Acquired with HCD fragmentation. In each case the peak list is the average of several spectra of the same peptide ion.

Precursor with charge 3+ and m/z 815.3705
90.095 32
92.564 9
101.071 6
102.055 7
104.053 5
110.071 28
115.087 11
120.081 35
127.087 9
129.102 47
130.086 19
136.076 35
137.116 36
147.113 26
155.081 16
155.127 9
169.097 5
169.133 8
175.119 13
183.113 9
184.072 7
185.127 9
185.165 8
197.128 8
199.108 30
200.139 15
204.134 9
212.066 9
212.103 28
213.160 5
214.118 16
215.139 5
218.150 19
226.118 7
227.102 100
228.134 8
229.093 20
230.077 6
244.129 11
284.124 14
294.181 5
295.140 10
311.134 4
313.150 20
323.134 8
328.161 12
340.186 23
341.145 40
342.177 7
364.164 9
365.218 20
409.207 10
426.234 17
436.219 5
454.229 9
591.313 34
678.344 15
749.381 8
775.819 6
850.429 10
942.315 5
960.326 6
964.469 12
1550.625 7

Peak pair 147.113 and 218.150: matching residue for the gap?
The two peaks differ by 71.037; this matches alanine (A), residue mass 71.037.

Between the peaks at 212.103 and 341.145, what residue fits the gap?
The step is 129.042; glutamate (E) has residue mass 129.043 and matches it.

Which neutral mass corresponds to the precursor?
M = (m/z − 1.00728) × 3 = 2443.090 Da.

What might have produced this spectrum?
GGPEIVNNLGCADCHNTASPEFAK (0.99)

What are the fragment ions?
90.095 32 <n/a>
92.564 9 <n/a>
101.071 6 <n/a>
102.055 7 <Imm-E>
104.053 5 <n/a>
110.071 28 <Imm-H>
115.087 11 <n/a>
120.081 35 <Imm-F>
127.087 9 <n/a>
129.102 47 <y1-H2O>
130.086 19 <y1-NH3>
136.076 35 <n/a>
137.116 36 <n/a>
147.113 26 <y1>
155.081 16 <n/a>
155.127 9 <n/a>
169.097 5 <n/a>
169.133 8 <n/a>
175.119 13 <n/a>
183.113 9 <y3++>
184.072 7 <n/a>
185.127 9 <n/a>
185.165 8 <n/a>
197.128 8 <n/a>
199.108 30 <n/a>
200.139 15 <y2-H2O>
204.134 9 <n/a>
212.066 9 <n/a>
212.103 28 <b3>
213.160 5 <n/a>
214.118 16 <n/a>
215.139 5 <n/a>
218.150 19 <y2>
226.118 7 <n/a>
227.102 100 <n/a>
228.134 8 <n/a>
229.093 20 <n/a>
230.077 6 <n/a>
244.129 11 <n/a>
284.124 14 <internal GPE>
294.181 5 <n/a>
295.140 10 <n/a>
311.134 4 <n/a>
313.150 20 <a4>
323.134 8 <b4-H2O>
328.161 12 <internal VNN>
340.186 23 <internal PEI>
341.145 40 <b4>
342.177 7 <internal NNL>
364.164 9 <n/a>
365.218 20 <y3>
409.207 10 <n/a>
426.234 17 <a5>
436.219 5 <b5-H2O>
454.229 9 <b5>
591.313 34 <y5>
678.344 15 <y6>
749.381 8 <y7>
775.819 6 <y15++>
850.429 10 <y8>
942.315 5 <n/a>
960.326 6 <n/a>
964.469 12 <y9>
1550.625 7 <y15>

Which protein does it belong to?
Cytochrome c-552 (nrfA, P0ABK9), residues 150 to 173.

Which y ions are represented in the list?
y1, y2, y3, y5, y6, y7, y8, y9 and y15.